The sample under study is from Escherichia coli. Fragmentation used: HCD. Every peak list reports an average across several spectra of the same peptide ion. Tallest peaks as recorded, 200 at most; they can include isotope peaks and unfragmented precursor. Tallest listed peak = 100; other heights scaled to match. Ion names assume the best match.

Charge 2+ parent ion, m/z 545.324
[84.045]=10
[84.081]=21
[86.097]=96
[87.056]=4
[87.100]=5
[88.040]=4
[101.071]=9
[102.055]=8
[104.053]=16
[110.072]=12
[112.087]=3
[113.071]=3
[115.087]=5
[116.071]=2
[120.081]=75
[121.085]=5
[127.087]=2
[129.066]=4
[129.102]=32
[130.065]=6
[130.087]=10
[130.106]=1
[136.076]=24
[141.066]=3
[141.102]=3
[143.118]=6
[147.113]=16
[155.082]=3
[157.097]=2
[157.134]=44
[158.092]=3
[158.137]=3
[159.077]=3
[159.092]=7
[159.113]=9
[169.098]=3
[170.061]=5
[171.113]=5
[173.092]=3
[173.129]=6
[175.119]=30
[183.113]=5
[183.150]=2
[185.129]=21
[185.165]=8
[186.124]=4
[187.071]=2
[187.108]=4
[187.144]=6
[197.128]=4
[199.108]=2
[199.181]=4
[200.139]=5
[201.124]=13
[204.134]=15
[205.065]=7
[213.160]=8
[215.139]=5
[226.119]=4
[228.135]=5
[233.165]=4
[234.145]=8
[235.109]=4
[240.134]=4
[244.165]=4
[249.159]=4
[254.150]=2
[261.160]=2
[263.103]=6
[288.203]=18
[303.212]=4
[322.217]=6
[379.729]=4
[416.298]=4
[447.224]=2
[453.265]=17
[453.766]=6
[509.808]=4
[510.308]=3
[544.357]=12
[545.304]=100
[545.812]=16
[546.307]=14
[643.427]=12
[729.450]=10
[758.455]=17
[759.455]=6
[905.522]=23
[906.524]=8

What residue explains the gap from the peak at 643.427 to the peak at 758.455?
The observed gap, 115.028, agrees with the residue mass of aspartate (D), 115.027.

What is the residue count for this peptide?
The peptide is 9 residues long.

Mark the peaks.
175.119 → y1+ +R
303.212 → y2+ +K
416.298 → y3+ +I
643.427 → y5+ +VQ
322.217 → y5++
758.455 → y6+ +D
379.729 → y6++
905.522 → y7+ +F
453.265 → y7++
509.808 → y8++ +L
185.129 → b2+ +AL
447.224 → b4+ +FD
158.092 → y1-NH3+
157.134 → a2+
200.139 → int(VQ-CO)
228.135 → int(VQ)
233.165 → int(LF-CO)
235.109 → int(FD-CO)
261.160 → int(LF)
263.103 → int(FD)
84.045 → imm Q-NH3
84.081 → imm K-NH3
86.097 → imm L/I
88.040 → imm D
101.071 → imm Q
112.087 → imm R-NH3
120.081 → imm F
87.100 → imm L/I iso1
121.085 → imm F iso1
158.137 → a2+ iso1
453.766 → y7++ iso1
510.308 → y8++ iso1
759.455 → y6+ iso1
906.524 → y7+ iso1

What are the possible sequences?
* ALFDVQIKR, 99%